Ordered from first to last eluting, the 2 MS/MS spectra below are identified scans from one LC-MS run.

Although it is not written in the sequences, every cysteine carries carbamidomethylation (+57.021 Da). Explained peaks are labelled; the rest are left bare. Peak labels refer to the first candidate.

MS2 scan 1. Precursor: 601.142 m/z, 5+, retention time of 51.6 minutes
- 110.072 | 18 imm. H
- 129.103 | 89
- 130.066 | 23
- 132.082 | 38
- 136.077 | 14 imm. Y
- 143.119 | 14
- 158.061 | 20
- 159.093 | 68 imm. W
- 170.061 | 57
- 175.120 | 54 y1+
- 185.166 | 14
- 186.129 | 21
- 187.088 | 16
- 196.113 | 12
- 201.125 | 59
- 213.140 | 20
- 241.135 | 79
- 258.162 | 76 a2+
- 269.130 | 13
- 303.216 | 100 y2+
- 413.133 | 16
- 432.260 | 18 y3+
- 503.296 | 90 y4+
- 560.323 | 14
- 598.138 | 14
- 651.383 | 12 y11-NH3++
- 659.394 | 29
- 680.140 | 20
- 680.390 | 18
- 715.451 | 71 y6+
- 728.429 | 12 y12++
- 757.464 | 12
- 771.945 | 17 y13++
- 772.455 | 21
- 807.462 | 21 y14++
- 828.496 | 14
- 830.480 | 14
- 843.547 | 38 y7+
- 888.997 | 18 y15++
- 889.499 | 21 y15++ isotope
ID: WVDINDKLKLYASHSQFIKLVAEKR, probable, 90%

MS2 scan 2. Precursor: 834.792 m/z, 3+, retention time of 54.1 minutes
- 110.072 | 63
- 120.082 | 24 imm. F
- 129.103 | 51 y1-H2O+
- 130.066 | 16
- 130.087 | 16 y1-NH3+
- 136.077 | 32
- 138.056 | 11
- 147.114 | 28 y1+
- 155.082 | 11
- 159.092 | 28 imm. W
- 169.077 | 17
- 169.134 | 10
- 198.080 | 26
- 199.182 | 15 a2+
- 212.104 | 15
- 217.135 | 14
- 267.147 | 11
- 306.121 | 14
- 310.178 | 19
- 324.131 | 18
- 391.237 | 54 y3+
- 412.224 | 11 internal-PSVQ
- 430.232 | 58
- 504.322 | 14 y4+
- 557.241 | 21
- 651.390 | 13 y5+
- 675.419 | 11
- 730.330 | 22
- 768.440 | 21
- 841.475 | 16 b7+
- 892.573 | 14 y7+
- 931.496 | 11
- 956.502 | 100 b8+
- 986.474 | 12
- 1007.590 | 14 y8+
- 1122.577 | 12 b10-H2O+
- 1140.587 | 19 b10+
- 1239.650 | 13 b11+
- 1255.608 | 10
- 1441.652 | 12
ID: LIGRTWNDPSVQQDIKFLPFK, confident, 99%

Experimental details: The sample derives from Homo sapiens. Enzyme used for proteolysis: trypsin. The method of fragmentation was HCD.